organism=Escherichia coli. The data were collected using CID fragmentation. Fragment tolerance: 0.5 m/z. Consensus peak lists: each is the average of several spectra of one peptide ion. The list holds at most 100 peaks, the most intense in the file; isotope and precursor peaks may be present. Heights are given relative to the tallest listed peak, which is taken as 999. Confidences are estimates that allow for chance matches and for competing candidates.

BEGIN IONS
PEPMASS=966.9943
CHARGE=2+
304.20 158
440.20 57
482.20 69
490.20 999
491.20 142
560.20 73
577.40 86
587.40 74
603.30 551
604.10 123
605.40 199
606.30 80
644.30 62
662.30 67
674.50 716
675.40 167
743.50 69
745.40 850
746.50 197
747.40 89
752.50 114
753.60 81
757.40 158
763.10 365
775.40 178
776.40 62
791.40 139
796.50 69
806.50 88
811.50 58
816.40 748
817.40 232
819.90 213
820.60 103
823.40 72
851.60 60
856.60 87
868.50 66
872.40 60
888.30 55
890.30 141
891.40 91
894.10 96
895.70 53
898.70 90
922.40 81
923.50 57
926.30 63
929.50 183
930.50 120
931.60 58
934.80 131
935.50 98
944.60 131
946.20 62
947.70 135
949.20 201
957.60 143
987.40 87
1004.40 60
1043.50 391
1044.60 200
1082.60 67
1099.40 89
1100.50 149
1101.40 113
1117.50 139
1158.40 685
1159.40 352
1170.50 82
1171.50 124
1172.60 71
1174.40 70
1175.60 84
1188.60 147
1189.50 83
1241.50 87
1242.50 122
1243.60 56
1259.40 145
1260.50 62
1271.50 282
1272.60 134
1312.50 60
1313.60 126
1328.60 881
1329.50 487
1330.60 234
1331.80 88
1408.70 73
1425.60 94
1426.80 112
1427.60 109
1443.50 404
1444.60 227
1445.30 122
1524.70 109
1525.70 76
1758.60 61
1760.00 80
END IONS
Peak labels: y2+ +ER 304.20; y4+ +GE 490.20; y5+ +I 603.30; y6+ +A 674.50; y7+ +A 745.40; y8+ +A 816.40; y9+ +L 929.50; y10+ +N 1043.50; y11+ +D 1158.40; y12+ +L 1271.50; y13+ +G 1328.60; y15+ +PV 1524.70; y15++ 763.10; y16++ +G 791.40; y17++ +G 819.90; b6+ 605.40; b7+ +G 662.30; b8+ +L 775.40; b9+ +D 890.30; b10+ +N 1004.40; b11+ +L 1117.50; b12+ +A 1188.60; b15+ +AAI 1443.50; b6-H2O+ 587.40; b7-H2O+ 644.30; b8-H2O+ 757.40; b9-H2O+ 872.40; b10-NH3+ 987.40; b11-H2O+ 1099.40; b11-NH3+ 1100.50; b12-H2O+ 1170.50; b12-NH3+ 1171.50; b13-H2O+ 1241.50; b13-NH3+ 1242.50; b14-H2O+ 1312.50; b14-NH3+ 1313.60; b15-H2O+ 1425.60; b15-NH3+ 1426.80; a6+ 577.40; y4+ isotope 491.20; b6+ isotope 606.30; y6+ isotope 675.40; y7+ isotope 746.50; b8+ isotope 776.40; y8+ isotope 817.40; b9+ isotope 891.40; y9+ isotope 930.50; y10+ isotope 1044.60; b11-NH3+ isotope 1101.40; y11+ isotope 1159.40; b12-NH3+ isotope 1172.60; b12+ isotope 1189.50; b13-NH3+ isotope 1243.60; y12+ isotope 1272.60; y13+ isotope 1329.50; b15+ isotope 1444.60; y15+ isotope 1525.70
Potential peptides:
1. FFGGPVGLDNLAAAIGEER (0.99)
Modifications: none
Chemical formula: C87H133N23O27
Calculated mass: 1931.9741 Da
Intensity explained: 77%
Backbone bonds with an ion: 14 of 18
From protein: Holliday junction branch migration complex subunit RuvB (ruvB, P0A812)
Taxon: Escherichia coli
Order taken from the database: P5-V6, G16-E17, E18-R19